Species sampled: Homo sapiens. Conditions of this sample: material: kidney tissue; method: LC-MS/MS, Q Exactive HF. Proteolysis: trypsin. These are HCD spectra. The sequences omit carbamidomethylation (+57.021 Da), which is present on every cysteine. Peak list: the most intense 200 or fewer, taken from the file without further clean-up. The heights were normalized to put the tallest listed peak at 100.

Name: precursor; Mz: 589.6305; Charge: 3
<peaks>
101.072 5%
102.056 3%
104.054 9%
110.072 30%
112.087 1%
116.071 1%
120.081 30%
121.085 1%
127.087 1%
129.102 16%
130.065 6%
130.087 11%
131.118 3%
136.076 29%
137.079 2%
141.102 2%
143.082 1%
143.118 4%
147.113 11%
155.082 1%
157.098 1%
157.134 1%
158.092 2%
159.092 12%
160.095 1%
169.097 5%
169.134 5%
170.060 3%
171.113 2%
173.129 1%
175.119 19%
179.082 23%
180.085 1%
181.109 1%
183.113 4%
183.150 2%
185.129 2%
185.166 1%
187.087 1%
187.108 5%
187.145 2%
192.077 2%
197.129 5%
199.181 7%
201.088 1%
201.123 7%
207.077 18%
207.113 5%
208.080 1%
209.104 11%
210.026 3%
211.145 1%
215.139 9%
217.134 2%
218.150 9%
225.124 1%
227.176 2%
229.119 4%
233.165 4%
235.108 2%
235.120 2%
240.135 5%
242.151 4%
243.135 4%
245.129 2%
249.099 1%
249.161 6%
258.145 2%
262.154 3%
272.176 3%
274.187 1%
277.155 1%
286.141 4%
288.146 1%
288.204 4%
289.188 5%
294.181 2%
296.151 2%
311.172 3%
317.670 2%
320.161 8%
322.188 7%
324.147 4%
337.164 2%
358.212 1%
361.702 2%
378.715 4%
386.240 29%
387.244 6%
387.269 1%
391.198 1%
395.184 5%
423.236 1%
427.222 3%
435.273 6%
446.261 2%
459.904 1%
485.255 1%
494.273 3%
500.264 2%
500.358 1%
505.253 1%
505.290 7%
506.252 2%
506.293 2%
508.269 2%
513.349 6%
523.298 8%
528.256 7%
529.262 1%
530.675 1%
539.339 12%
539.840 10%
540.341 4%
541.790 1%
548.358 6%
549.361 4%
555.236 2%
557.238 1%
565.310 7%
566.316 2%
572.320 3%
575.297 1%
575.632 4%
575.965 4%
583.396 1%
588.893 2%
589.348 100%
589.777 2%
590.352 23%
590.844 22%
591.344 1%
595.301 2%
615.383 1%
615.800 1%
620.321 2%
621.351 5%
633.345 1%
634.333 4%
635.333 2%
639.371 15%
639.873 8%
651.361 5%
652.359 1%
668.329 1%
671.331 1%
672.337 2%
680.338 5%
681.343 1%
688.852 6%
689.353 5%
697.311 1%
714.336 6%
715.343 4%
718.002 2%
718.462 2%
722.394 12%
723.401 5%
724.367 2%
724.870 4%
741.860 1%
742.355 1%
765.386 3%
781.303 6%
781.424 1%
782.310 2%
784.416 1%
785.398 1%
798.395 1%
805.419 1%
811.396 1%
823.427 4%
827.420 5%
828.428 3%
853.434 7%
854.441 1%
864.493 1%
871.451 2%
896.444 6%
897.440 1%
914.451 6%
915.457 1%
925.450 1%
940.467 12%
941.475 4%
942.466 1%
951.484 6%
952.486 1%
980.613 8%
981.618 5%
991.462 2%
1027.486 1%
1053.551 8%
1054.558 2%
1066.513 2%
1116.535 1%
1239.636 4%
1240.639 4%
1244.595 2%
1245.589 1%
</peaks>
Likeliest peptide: (+43.01)-YLAHWLSMAQHPAAK (99%)
Modified residues: carbamylation on the N-terminus; Chemical formula: C81H119N23O20S; Calculated mass: 1765.8722 Da; Mass error: -1.5 ppm; Explained intensity: 45%; Protein: Phosphoenolpyruvate carboxykinase, cytosolic [GTP] (PCK1, P35558); Organism: Homo sapiens
Peaks accounted for: Imm-Q at 101.072 | Imm-M at 104.054 | Imm-H at 110.072 | y_1-H2O+ at 129.102 | y_1-NH3+ at 130.087 | Imm-Y at 136.076 | Imm-Y M+1 at 137.079 | internal PA-CO at 141.102 | internal AA at 143.082 | y_1+ at 147.113 | internal LA-CO at 157.134 | Imm-W at 159.092 | Imm-W M+1 at 160.095 | internal PA at 169.097 | a_1+ at 179.082 | a_1+ M+1 at 180.085 | internal AH-CO at 181.109 | internal LA at 185.129 | y_2-NH3+ at 201.123 | b_1+ at 207.077 | b_1+ M+1 at 208.080 | internal AH at 209.104 | y_2+ at 218.150 | internal HP at 235.120 | internal PAA at 240.135 | y_5++ at 262.154 | y_3+ at 289.188 | internal HW-CO at 296.151 | y_6-NH3++ at 317.670 | b_2+ at 320.161 | internal LAH at 322.188 | internal HW at 324.147 | internal AQH at 337.164 | y_7++ at 361.702 | y_4+ at 386.240 | y_4+ M+1 at 387.244 | b_3+ at 391.198 | internal AHW at 395.184 | y_8++ at 427.222 | a_4+ at 500.264 | internal LAHW at 508.269 | y_5+ at 523.298 | b_4+ at 528.256 | b_4+ M+1 at 529.262 | y_11++ at 620.321 | y_6-NH3+ at 634.333 | y_6-NH3+ M+1 at 635.333 | y_6+ at 651.361 | y_6+ M+1 at 652.359 | y_12-NH3++ at 680.338 | y_12++ at 688.852 | y_12++ M+1 at 689.353 | b_5+ at 714.336 | b_5+ M+1 at 715.343 | y_7+ at 722.394 | y_7+ M+1 at 723.401 | y_13++ at 724.367 | b_6+ at 827.420 | b_6+ M+1 at 828.428 | y_8+ at 853.434 | y_8+ M+1 at 854.441 | b_7-H2O+ at 896.444 | b_7-H2O+ M+1 at 897.440 | b_7+ at 914.451 | b_7+ M+1 at 915.457 | y_9+ at 940.467 | y_9+ M+1 at 941.475 | b_8-H2O+ at 1027.486 | y_10+ at 1053.551 | y_10+ M+1 at 1054.558 | b_9+ at 1116.535 | y_11+ at 1239.636 | y_11+ M+1 at 1240.639 | b_10+ at 1244.595 | b_10+ M+1 at 1245.589